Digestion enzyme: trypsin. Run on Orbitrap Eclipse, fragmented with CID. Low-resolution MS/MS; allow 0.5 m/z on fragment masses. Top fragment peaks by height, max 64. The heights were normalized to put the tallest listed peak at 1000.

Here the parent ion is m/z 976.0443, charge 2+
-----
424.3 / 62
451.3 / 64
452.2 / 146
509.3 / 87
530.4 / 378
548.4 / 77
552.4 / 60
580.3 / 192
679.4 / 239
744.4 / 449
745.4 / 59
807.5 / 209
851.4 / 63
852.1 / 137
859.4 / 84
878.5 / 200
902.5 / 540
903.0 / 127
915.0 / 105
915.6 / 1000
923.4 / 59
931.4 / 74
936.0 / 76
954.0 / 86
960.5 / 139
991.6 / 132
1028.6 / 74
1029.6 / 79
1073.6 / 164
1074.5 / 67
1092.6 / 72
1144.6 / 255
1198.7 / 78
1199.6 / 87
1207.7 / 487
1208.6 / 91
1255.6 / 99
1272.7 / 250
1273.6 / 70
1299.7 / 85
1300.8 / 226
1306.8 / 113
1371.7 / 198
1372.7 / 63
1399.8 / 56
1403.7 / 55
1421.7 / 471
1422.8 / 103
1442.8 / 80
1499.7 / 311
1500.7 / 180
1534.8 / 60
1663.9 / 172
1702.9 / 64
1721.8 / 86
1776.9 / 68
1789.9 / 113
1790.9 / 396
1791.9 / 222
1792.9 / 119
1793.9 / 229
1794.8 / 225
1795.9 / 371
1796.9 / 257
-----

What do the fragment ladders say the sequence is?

Precursor neutral mass is 1950.074 Da (m/z 976.0443, charge state 2+).

Beginning at water plus a proton (19.018), read the y ions from the C-terminus:
y? 530.4: +511.4 = a gap, not read here
y? 744.4: +214.0 = a gap that may be D + V, or L/I + T (this step gives no order)
y? 859.4: +115.0 = D
y? 960.5: +101.1 = T
y? 1073.6: +113.1 = L/I
y? 1144.6: +71.0 = A
y? 1272.7: +128.1 = Q
y? 1371.7: +99.0 = V
y? 1442.8: +71.1 = A
y? 1499.7: +56.9 = G
Last y ion to whole peptide (MH+): 451.4 = F with the terminal +304.21

Take a proton (1.007) as the start and read the b series from the N-terminus:
b1 452.2: +451.2 = F with the terminal +304.21
b2 509.3: +57.1 = G
b3 580.3: +71.0 = A
b4 679.4: +99.1 = V
b5 807.5: +128.1 = Q
b6 878.5: +71.0 = A
b7 991.6: +113.1 = L/I
b8 1092.6: +101.0 = T
b9 1207.7: +115.1 = D
b10 1306.8: +99.1 = V
b11 1421.7: +114.9 = D
b12 1534.8: +113.1 = L/I
b13 1663.9: +129.1 = E
b14 1776.9: +113.0 = L/I
From: last b ion; to: whole peptide (MH+ - H2O); difference: 156.2 = R

Assigned peptide (+304.21)-FGAVQALTDVDLEIR, theoretical mass 1950.075 Da. These steps cannot tell L from I.

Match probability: 0.99
Peak labels: 530.4 y4, 744.4 y6, 859.4 y7, 960.5 y8, 1073.6 y9, 1144.6 y10, 1272.7 y11, 1371.7 y12, 1442.8 y13, 1499.7 y14, 452.2 b1, 509.3 b2, 580.3 b3, 679.4 b4, 807.5 b5, 878.5 b6, 991.6 b7, 1092.6 b8, 1207.7 b9, 1306.8 b10, 1421.7 b11, 1534.8 b12, 1663.9 b13, 1776.9 b14, 1255.6 y11-NH3, 1403.7 b11-H2O, 424.3 a1, 552.4 a3, 745.4 y6 isotope, 1074.5 y9 isotope, 1208.6 b9 isotope, 1273.6 y11 isotope, 1372.7 y12 isotope, 1422.8 b11 isotope, 1500.7 y14 isotope